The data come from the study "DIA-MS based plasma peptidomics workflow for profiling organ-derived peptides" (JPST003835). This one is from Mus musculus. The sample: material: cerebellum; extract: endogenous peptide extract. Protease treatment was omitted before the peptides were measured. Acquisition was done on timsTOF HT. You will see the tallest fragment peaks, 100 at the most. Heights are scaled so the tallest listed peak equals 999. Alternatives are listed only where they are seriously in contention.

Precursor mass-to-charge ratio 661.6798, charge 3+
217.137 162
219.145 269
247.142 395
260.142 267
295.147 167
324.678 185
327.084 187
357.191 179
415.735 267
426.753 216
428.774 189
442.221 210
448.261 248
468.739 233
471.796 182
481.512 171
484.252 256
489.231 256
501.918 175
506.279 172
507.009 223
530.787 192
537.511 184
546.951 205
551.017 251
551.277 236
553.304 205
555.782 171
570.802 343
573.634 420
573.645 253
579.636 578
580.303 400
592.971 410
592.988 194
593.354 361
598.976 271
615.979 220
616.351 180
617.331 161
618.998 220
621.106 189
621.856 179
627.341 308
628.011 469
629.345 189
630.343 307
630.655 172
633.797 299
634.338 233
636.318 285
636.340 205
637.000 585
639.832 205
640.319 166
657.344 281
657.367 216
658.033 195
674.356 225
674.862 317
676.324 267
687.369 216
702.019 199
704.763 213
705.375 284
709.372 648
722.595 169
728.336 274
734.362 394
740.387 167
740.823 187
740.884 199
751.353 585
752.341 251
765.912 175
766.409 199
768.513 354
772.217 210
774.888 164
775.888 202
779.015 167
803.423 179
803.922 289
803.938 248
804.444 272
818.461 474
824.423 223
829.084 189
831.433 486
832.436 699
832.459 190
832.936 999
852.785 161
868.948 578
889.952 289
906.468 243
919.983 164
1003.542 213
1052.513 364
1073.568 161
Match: FVMKQALGGATKDMGKMLG 99%
Calculated mass: 1982.0151 Da; Precursor mass error: +1.2 ppm; Backbone bonds with an ion: 11 of 18
Interpreted peaks: a2 at 219.145, b2 at 247.142, y4 at 448.261, b4 at 506.279, y17+++ at 579.636, b5 at 634.338, y6 at 636.318, y13++ at 639.832, b13++ at 674.356, b13++ M+1 at 674.862, b6-H2O at 687.369, b6 at 705.375, y7 at 751.353, y16++ at 803.423, y16++ M+1 at 803.922, b7 at 818.461, b16++ at 832.436, b16++ M+1 at 832.936, y17++ at 868.948, b10 at 1003.542